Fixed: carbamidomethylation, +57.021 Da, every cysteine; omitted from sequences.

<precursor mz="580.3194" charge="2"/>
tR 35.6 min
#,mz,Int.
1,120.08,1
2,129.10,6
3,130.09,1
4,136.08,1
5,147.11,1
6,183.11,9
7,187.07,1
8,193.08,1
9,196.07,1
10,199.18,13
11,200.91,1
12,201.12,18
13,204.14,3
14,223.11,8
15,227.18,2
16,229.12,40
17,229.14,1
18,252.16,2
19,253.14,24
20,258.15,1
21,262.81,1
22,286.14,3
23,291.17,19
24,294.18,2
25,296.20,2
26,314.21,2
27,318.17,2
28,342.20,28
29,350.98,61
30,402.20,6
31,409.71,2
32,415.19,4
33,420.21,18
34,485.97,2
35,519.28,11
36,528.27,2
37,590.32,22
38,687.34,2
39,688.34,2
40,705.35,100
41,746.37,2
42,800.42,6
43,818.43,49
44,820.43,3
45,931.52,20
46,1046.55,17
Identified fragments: 147.11: y1 | 204.14: y2 | 291.17: y3 | 420.21: y4 | 519.28: y5 | 590.32: y6 | 705.35: y7 | 818.43: y8 | 409.71: y8^2 | 931.52: y9 | 1046.55: y10 | 229.12: b2 | 342.20: b3 | 129.10: y1-H2O | 130.09: y1-NH3 | 402.20: y4-H2O | 687.34: y7-H2O | 800.42: y8-H2O | 201.12: a2 | 314.21: a3 | 187.07: internal-N[Deamidated]A | 199.18: internal-II-CO | 227.18: internal-II | 286.14: internal-N[Deamidated]AV | 415.19: internal-N[Deamidated]AVE
ID: IDIIN[Deamidated]AVESGK
Posterior probability: 99%
Theoretical neutral mass: 1158.6132 Da | Precursor error: +9.5 ppm | Intensity explained: 75% | From protein: Tigger transposable element-derived protein 4 (TIGD4, Q8IY51) | Protein positions: 27-37 | Species: Homo sapiens | Precursor neutral mass: 1158.624 Da | Order taken from the database: none

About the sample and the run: Species of origin: Homo sapiens. Digestion: trypsin. The experiment used HCD for fragmentation.